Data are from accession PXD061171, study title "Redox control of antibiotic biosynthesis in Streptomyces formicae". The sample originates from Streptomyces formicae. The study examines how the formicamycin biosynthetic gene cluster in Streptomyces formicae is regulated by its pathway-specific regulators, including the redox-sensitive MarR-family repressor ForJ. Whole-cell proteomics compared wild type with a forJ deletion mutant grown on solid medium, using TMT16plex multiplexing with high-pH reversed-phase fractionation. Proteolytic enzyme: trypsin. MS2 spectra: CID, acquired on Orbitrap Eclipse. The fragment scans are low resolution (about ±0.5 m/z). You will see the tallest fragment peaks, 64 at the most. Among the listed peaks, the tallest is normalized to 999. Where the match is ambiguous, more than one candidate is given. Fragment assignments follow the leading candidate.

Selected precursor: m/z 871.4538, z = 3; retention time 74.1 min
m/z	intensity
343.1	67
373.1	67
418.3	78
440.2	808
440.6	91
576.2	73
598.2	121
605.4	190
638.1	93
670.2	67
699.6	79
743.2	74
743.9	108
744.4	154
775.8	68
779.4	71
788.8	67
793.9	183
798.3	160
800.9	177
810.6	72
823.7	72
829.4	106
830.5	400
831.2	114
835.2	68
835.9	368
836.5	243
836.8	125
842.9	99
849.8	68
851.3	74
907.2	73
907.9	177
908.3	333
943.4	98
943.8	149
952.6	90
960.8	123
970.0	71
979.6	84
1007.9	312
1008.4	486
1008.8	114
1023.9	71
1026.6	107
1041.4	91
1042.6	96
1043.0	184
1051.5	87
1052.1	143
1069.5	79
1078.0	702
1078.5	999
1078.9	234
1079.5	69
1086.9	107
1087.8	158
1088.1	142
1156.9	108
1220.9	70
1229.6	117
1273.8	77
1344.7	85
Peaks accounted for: 440.2 y4, 1078.0 b19-H2O 2+, 1008.4 b17 2+, 908.3 b15 2+, 793.9 b13 2+, 798.3 y8, 598.2 y6, 1086.9 b19 2+, 1026.6 y10, 829.4 b5, 943.4 b7 or b16 2+, 1042.6 b18-H2O 2+, 1051.5 b18 2+, 418.3 b1, 851.3 b14 2+, 343.1 y3
Putative peptide: [+304.2071]-LVQALGGEEAANEDIAESAPPAR
Chance of being right: 90%
Alternatives: nothing close
PTMs: a TMTpro tag on the N-terminus
Chemical formula: C105[13C]7H183N29[15N]2O40
Theoretical neutral mass: 2611.3414 Da
Precursor mass error: -0.7 ppm
Explained intensity: 35%
Bond coverage: 9 of 22
Taxon: Streptomyces formicae
Residues the ladder does not order: V2-L5, G6-E13, A16-E17, P21-R23